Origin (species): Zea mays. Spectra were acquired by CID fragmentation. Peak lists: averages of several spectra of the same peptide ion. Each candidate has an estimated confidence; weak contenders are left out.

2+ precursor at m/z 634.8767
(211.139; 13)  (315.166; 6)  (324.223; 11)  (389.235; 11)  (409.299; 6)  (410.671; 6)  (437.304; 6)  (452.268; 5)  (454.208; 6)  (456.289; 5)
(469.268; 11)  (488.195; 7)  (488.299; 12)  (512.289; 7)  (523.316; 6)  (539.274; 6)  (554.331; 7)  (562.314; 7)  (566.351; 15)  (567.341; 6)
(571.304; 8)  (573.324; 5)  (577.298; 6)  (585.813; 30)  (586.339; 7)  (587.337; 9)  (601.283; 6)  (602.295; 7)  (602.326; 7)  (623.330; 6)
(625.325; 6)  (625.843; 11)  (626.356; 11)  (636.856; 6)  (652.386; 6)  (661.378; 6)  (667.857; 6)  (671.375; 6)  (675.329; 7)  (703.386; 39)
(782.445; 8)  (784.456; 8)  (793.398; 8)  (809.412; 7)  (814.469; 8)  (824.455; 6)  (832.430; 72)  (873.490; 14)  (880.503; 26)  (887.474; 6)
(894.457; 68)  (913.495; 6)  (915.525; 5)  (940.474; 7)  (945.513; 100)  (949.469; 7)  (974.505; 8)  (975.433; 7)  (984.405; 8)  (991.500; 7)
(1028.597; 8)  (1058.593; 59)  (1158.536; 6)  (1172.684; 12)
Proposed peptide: PLIIESQVLEK, secure, 99%
Monoisotopic mass: 1267.7388 Da | Intensity explained: 47% | Cleavages seen: 7 of 10 | Order not fixed by the main ion series: S6-Q7, L9-K11
Peak labels: y3 389.235; y4 488.299; y6 703.386; y7 832.430; y8 945.513; y9 1058.593; y10^2 586.339; b2 211.139; b3 324.223; b4 437.304; b5 566.351; b8 880.503; parent-17^2 626.356; internal-SQV 315.166